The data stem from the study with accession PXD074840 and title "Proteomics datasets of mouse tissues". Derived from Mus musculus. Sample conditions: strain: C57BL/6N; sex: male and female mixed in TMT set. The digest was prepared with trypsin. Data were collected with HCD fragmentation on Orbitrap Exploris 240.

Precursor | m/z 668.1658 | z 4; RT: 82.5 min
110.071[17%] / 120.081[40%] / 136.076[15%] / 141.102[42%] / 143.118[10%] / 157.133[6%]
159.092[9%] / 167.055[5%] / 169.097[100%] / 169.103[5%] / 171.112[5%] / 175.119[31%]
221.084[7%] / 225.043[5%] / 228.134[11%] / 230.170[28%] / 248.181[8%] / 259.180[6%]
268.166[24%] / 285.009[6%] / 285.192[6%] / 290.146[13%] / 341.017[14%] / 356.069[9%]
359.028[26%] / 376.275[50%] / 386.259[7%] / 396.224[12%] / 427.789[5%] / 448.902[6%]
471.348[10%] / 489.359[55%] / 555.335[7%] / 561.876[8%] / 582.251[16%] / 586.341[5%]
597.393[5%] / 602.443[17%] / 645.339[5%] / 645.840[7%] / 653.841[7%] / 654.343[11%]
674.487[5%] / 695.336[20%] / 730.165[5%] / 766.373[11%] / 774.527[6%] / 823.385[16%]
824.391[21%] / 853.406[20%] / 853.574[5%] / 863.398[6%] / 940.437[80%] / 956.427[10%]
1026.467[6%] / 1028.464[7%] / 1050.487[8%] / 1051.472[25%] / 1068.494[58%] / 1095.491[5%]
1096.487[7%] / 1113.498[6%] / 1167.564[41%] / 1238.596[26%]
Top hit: IK[+229.1629]PTALIGVAAIGGAFTEQILK[+229.1629]
Estimated confidence: 90%
Calculated monoisotopic mass: 2668.6297 Da | Precursor mass error: +1.6 ppm | Bonds covered: 7 of 21 | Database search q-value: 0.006 | Species: Mus musculus | Observed mass: 2668.634 Da | Order not shown by the fragments: I1-K2, P3-L6, I7-V9, A11-Q19
Labelled peaks:
| m/z | ion |
|---|---|
| 489.359 | y2 |
| 376.275 | y1 |
| 120.081 | immonium F |
| 230.170 | whole tag |
| 602.443 | y3 |
| 471.348 | b2 |
| 561.876 | b9²⁺ |
| 853.574 | b6 |
| 597.393 | b10²⁺ |